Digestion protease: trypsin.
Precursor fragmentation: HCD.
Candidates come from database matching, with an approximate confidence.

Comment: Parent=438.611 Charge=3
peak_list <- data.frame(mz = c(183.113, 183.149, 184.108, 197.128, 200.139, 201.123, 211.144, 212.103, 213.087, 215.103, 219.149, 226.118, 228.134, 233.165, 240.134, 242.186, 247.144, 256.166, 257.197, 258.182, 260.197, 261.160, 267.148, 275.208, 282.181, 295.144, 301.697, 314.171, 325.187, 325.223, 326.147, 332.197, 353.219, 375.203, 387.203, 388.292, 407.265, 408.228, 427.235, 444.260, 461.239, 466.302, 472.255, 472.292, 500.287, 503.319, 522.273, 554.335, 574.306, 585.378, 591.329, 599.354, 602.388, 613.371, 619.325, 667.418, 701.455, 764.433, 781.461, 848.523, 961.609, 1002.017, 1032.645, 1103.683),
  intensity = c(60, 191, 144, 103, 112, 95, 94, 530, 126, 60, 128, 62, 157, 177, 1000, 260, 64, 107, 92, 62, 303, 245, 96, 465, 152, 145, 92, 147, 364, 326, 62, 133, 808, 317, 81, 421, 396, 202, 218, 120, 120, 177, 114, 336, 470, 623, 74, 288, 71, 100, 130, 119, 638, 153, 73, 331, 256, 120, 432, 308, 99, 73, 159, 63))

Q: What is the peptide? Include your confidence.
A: {"LPAALFVVDIKK": "near certain, 99%"}

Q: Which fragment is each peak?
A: 183.149 -> a2, 211.144 -> b2, 240.134 -> int. PAA, 256.166 -> int. AAL, 257.197 -> y2-H2O, 258.182 -> y2-NH3, 275.208 -> y2, 282.181 -> b3, 301.697 -> y5++, 314.171 -> int. VVD, 325.223 -> a4, 332.197 -> int. ALF, 353.219 -> b4, 388.292 -> y3, 461.239 -> int. FVVD, 466.302 -> b5, 500.287 -> int. PAALF, 503.319 -> y4, 585.378 -> a6, 599.354 -> int. PAALFV, 602.388 -> y5, 613.371 -> b6, 701.455 -> y6, 848.523 -> y7, 961.609 -> y8, 1032.645 -> y9, 1103.683 -> y10

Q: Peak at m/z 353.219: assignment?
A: m/z 353.219 corresponds to b4, i.e. the first 4 residues (LPAA), charge 1+.

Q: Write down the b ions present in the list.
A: b2, b3, b4, b5 and b6.

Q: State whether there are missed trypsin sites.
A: Missed sites: 1, after K11.